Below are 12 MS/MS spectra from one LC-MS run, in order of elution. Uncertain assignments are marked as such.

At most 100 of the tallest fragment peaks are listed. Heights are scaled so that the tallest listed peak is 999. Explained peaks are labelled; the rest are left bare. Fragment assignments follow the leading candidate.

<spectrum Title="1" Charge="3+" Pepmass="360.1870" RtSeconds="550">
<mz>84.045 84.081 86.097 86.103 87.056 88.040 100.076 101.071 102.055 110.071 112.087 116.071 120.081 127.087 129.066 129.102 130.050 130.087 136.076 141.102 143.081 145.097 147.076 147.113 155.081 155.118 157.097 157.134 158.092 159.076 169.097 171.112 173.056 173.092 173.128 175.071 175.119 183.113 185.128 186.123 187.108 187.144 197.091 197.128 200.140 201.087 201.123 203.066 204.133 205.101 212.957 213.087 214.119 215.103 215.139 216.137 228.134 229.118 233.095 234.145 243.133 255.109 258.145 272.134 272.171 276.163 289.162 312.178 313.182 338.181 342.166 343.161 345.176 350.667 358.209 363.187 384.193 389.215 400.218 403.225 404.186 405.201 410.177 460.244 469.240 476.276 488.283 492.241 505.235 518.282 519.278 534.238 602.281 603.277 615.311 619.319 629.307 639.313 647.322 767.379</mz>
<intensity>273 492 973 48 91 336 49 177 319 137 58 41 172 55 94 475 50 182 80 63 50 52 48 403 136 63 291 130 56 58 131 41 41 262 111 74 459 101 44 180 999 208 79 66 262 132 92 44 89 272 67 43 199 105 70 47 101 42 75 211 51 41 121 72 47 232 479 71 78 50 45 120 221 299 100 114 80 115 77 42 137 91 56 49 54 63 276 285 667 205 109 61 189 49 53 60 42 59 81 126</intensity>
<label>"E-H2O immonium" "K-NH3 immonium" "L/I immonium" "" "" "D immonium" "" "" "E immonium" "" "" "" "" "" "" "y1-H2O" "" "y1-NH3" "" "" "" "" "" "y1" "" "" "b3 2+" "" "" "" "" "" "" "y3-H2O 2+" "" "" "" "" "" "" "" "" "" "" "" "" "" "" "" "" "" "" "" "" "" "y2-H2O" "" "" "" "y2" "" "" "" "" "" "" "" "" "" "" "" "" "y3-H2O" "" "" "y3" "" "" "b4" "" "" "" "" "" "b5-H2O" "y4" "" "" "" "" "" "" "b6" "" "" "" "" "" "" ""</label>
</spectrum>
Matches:
* KPSSSDLESK picked at isotope +1 [0.99]
PTMs: none | Monoisotopic mass: 1076.5350 Da | Matched intensity: 33% | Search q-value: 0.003 | Source protein: Leucine-rich PPR motif-containing protein, mitochondrial (LRPPRC, A0AAA9SR44)

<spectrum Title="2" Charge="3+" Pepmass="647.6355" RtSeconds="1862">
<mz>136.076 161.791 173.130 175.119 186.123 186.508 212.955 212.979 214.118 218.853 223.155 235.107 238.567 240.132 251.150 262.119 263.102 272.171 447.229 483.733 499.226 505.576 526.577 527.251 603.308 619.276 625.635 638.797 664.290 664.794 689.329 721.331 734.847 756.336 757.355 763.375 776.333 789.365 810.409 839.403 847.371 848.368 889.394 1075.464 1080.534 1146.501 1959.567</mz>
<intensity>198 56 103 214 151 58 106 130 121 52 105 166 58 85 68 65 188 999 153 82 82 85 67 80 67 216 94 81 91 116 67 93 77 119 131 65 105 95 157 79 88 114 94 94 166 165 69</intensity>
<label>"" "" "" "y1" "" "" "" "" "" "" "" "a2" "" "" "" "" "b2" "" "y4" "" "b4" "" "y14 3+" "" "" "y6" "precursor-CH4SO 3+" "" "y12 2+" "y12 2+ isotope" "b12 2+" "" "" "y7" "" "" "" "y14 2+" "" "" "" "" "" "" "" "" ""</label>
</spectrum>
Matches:
* DFVHLSHSM[Oxidation]LHGDGTNR picked at isotope +2 [0.95]
PTMs: oxidation on M9 | Monoisotopic mass: 1937.8802 Da | Matched intensity: 28% | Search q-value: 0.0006 | Source protein: Carnitine O-palmitoyltransferase 2, mitochondrial (CPT2, Q2KJB7)

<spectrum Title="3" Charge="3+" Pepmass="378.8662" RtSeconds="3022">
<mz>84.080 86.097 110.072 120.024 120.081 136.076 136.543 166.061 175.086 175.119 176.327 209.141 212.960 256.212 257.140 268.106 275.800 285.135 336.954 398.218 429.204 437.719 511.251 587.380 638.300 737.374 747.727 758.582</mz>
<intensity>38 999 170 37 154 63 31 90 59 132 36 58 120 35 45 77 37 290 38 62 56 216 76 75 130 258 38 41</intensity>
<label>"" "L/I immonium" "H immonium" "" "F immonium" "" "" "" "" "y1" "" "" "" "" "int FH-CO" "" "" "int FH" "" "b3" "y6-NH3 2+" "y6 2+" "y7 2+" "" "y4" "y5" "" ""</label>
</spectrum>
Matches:
* IFHVNW[Oxidation]FR [0.70]
* other [0.30]

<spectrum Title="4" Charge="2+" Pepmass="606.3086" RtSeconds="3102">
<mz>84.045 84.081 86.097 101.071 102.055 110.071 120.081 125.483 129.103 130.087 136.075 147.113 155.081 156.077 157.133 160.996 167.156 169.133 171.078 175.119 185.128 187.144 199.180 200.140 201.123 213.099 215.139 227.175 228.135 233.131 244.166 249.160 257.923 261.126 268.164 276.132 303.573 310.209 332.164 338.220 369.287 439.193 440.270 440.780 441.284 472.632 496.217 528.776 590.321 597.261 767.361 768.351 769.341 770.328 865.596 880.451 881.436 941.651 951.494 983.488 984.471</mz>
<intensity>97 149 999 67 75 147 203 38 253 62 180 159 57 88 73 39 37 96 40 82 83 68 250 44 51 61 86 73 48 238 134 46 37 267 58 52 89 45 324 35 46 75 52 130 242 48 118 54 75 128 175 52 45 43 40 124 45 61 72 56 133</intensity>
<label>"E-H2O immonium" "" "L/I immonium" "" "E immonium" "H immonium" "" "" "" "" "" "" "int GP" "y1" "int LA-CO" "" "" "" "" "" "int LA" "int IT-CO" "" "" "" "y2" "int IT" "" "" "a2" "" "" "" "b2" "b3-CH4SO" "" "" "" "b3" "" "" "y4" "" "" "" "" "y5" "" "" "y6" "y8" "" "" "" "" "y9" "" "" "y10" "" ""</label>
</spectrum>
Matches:
* M[Oxidation]LALGITGPEGH [0.99]
PTMs: oxidation on M1 | Monoisotopic mass: 1210.6016 Da | Precursor error: +0.9 ppm | Matched intensity: 50% | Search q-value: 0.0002 | Source protein: Dihydropyrimidinase (DPYS, E1BFN6) | Specificity: one end was not made by the enzyme

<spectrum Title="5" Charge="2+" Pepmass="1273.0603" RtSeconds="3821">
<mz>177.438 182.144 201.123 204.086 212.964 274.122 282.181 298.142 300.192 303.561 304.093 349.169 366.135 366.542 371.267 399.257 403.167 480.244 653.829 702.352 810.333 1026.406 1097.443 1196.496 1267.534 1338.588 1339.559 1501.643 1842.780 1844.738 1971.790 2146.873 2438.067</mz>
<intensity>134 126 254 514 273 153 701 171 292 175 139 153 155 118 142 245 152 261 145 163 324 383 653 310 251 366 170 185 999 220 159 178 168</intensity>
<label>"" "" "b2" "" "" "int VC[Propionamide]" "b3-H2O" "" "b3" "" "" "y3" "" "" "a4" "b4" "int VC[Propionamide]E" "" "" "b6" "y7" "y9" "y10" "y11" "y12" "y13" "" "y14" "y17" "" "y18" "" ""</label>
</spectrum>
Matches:
* VTVVC[Propionamide]EPEDYAAVASEMQDSDSK picked at isotope +1 [0.99]
PTMs: propionamide on C5 | Monoisotopic mass: 2543.1044 Da | Matched intensity: 67% | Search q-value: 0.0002 | Source protein: Bifunctional purine biosynthesis protein ATIC (ATIC, Q0VCK0)

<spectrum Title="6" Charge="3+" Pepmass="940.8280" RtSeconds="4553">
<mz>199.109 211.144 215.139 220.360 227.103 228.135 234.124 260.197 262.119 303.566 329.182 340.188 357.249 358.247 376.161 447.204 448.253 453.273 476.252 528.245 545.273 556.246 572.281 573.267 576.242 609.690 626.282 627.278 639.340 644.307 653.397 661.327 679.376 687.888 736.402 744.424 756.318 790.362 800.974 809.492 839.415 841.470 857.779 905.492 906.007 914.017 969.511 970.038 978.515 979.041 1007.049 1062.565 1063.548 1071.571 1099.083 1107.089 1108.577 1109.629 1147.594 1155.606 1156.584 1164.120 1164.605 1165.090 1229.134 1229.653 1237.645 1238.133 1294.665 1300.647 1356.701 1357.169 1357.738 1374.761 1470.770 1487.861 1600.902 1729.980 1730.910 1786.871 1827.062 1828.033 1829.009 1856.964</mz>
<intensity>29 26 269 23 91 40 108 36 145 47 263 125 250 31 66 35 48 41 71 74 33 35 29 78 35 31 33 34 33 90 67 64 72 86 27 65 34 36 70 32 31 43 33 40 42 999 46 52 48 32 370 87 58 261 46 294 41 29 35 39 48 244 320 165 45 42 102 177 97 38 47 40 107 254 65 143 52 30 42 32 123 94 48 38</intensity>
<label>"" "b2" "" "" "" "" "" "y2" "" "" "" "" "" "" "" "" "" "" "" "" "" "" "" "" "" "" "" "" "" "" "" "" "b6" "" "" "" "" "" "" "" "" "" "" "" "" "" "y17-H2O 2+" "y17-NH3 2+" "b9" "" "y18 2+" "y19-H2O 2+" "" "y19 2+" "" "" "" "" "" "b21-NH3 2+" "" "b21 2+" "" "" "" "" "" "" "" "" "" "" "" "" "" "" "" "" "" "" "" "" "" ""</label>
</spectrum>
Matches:
* IPPQ[Deamidated]ELEGLIQAIHSDDNKVQAYLK [0.25]
* other [0.75]

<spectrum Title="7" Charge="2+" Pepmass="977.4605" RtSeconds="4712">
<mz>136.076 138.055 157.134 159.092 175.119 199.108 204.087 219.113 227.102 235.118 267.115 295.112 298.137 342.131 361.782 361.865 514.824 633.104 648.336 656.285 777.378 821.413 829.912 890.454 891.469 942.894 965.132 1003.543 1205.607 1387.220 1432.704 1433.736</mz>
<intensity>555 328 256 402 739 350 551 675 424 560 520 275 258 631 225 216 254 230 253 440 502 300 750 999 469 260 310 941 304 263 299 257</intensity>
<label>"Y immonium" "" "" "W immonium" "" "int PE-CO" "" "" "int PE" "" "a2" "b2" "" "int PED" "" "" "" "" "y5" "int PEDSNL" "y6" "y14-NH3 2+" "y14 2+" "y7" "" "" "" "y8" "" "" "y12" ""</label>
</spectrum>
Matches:
* YMPEDSNLILEDVTWK picked at isotope +1 [0.45]
* YMPEDSN[Deamidated]LILEDVTWK [0.45]

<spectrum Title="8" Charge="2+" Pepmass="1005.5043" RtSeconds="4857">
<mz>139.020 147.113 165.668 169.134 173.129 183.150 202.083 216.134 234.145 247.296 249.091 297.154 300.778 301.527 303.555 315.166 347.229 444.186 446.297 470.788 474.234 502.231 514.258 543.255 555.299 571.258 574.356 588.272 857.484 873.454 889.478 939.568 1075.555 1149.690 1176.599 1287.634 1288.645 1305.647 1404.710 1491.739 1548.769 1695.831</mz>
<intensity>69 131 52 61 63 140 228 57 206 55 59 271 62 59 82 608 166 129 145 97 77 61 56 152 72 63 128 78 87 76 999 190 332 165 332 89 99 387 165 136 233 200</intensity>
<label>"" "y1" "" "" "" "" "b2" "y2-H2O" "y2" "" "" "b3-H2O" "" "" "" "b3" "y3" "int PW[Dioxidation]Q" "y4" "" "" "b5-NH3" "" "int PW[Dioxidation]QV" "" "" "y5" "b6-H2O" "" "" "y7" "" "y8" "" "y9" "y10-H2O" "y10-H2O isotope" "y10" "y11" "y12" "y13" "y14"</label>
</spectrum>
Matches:
* NSLFGSVETWPW[Dioxidation]QVLSK [0.85]
* other [0.15]
PTMs: dioxidation on W12 | Monoisotopic mass: 2008.9894 Da | Precursor error: +2.3 ppm | Matched intensity: 77% | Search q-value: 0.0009

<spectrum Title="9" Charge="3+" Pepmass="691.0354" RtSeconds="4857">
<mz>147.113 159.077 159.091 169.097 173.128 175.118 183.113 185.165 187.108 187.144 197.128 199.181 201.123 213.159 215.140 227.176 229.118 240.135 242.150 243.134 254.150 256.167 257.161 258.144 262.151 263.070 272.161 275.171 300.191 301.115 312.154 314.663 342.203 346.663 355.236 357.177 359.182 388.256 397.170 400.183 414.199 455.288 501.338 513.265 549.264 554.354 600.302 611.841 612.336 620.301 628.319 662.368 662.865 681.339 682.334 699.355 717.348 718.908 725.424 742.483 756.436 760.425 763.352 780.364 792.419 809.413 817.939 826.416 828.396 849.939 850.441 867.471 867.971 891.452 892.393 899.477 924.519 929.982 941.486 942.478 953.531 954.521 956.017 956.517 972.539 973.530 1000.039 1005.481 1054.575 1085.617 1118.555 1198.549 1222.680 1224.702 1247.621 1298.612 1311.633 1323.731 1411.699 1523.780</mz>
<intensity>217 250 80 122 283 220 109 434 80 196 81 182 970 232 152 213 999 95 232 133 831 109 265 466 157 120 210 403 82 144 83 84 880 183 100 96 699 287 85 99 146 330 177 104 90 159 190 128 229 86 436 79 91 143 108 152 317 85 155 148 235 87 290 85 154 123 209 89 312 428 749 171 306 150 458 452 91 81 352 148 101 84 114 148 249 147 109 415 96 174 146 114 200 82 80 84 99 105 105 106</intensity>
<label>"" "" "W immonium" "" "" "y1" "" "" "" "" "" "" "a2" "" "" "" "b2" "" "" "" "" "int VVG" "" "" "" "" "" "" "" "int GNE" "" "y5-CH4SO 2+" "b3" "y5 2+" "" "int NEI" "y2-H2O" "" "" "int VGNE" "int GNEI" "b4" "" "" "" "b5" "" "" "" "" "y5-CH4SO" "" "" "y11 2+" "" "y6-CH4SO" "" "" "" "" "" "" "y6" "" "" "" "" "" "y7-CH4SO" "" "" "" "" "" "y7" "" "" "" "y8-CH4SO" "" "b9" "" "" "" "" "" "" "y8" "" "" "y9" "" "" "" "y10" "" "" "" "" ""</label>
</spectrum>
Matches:
* DILIVVGNEIIEAPM[Oxidation]AW[Oxidation]R [0.65]
* DILIVVGNEIIEAP[Oxidation]M[Oxidation]AWR [0.10]
* other [0.25]

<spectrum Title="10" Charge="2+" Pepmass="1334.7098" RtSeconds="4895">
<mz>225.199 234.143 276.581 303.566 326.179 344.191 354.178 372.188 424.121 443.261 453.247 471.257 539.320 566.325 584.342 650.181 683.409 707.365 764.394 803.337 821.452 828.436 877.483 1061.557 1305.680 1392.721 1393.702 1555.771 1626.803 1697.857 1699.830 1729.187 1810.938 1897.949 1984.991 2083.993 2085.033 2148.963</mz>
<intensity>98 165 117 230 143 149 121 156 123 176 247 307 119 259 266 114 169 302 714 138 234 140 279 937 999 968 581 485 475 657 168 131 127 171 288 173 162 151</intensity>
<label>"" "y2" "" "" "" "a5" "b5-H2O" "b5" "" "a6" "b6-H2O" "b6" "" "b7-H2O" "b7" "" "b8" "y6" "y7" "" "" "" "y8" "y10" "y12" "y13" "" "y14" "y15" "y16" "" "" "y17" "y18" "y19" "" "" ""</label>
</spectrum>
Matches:
* GGGSIVIVSSIAAYSPFPSLGPYNVSK picked at isotope +1 [0.99]
PTMs: none | Monoisotopic mass: 2666.3956 Da | Matched intensity: 75% | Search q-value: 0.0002 | Source protein: Dehydrogenase/reductase SDR family member 4 (DHRS4, Q8SPU8)

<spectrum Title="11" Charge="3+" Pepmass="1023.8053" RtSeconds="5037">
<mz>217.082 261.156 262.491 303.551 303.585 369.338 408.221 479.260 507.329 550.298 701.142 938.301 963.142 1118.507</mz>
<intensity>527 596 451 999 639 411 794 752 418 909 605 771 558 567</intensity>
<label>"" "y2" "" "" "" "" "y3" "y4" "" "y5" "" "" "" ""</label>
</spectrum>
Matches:
* VGTDMLEEQITAFDEYVQSM[Oxidation]DVAAFNK picked at isotope +2 [0.35]
* VGTDM[Oxidation]LEEQITAFDEYVQSMDVAAFNK picked at isotope +2 [0.20]
* other [0.45]

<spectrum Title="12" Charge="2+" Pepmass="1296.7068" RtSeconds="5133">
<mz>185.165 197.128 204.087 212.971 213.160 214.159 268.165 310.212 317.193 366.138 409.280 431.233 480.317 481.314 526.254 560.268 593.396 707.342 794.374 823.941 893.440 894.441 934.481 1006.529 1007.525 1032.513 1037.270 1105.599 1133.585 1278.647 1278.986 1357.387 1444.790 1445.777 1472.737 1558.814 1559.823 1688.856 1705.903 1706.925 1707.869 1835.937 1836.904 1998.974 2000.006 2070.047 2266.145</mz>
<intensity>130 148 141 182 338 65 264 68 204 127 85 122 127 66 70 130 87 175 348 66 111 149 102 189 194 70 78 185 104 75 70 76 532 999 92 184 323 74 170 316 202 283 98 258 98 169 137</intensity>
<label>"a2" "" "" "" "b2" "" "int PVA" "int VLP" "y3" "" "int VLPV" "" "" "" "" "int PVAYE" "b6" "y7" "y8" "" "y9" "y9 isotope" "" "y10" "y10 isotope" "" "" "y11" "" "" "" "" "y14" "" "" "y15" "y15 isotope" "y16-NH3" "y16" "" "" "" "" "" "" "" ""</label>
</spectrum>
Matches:
* LVLPVAYEFNPELVLVSAGFDAAR picked at isotope +2 [0.70]
* LVLPVAYEFN[Deamidated]PELVLVSAGFDAAR picked at isotope +1 [0.20]
Source protein: Protein deacetylase HDAC6 (HDAC6, A0A3Q1MFK1)

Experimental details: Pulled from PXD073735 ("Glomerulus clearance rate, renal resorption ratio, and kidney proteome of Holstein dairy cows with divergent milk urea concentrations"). Species sampled: Bos taurus. Sample details: strain: German Holstein; material: kidney cortex and medulla; medium: total mixed ration, 15% crude protein. The proteins were cleaved with trypsin. Spectra from Q Exactive HF.